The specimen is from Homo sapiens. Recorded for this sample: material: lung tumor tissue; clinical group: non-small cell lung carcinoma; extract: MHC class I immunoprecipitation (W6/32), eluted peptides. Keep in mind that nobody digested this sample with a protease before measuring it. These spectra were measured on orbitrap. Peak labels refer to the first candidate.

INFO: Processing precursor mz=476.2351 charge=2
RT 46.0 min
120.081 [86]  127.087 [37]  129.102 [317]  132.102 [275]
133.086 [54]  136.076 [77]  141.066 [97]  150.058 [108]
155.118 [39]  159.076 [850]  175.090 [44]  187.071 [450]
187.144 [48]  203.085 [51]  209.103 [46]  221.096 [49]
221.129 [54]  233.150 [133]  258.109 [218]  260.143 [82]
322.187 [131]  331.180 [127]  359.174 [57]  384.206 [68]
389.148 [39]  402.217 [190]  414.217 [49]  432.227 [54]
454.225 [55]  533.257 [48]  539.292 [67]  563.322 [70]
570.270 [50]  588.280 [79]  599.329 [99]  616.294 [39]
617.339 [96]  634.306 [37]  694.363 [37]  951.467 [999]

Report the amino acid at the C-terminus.
Leucine or isoleucine, symbol L/I.

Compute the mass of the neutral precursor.
M = (m/z − 1.00728) × 2 = 950.456 Da.

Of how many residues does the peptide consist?
9 residues.

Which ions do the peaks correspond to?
{"y1": 132.102, "y2": 233.150, "y5": 563.322, "y6": 694.363, "b2": 187.071, "b3": 258.109, "b4": 389.148, "b6": 588.280, "b6-H2O": 570.270, "a2": 159.076, "p": 951.467, "int(AMK)": 331.180, "int(AAMK)": 402.217, "int(KAMT)": 432.227}

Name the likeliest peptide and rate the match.
DAAMKAMTI
Chance of being right: 99%

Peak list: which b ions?
b2, b3, b4 and b6.

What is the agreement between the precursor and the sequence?
The deviation from the calculated m/z of 476.2355 is -0.9 ppm.

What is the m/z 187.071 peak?
m/z 187.071 is b2: the first 2 residues (DA), charge 1+.

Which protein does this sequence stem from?
Double-stranded RNA-specific adenosine deaminase (ADAR, P55265), residues 560 to 568.